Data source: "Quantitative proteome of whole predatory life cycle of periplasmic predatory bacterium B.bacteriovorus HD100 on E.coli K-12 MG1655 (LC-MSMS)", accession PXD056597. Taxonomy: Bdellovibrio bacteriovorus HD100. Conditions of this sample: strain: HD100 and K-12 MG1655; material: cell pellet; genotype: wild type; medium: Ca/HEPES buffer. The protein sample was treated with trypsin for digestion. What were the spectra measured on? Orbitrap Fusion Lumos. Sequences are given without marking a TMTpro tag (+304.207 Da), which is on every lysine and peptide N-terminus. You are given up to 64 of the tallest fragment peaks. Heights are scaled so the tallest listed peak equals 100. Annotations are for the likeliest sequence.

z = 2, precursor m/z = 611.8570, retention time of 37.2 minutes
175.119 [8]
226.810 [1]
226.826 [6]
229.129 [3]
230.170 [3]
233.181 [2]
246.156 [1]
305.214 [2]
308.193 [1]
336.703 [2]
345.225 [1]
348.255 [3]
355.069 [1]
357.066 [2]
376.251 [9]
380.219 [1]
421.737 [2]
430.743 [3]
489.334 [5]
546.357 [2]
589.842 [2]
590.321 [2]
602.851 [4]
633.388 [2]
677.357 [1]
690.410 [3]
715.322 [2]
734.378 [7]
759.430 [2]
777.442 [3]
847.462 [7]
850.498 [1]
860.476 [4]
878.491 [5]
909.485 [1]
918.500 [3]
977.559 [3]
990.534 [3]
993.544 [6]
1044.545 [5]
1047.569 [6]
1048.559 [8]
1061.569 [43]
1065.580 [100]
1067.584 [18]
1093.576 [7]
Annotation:
* 376.251 = b1
* 175.119 = y1
* 847.462 = y9
* 734.378 = y8
* 878.491 = b7
* 489.334 = b2
* 602.851 = precursor-18^2+
* 860.476 = b7-18
* 690.410 = b5
* 777.442 = b6
* 348.255 = a1
* 229.129 = y2-17
* 977.559 = b8
* 759.430 = b6-18
* 633.388 = b4
* 590.321 = y6
* 305.214 = whole tag
* 546.357 = b3
* 677.357 = y7
* 246.156 = y2
* 345.225 = y3
* 850.498 = a7
Possible identities:
* AIGSGSTVAR [0.99]
Monoisotopic mass: 1221.7002 Da
Mass error: -0.6 ppm
Matched intensity: 26%
Bonds covered: 9 of 9
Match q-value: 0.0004
Source protein: Single-stranded DNA-binding protein (ssb, Q6MMP4)
Location: 21-30
Organism: Bdellovibrio bacteriovorus
Order not fixed by the main ion series: none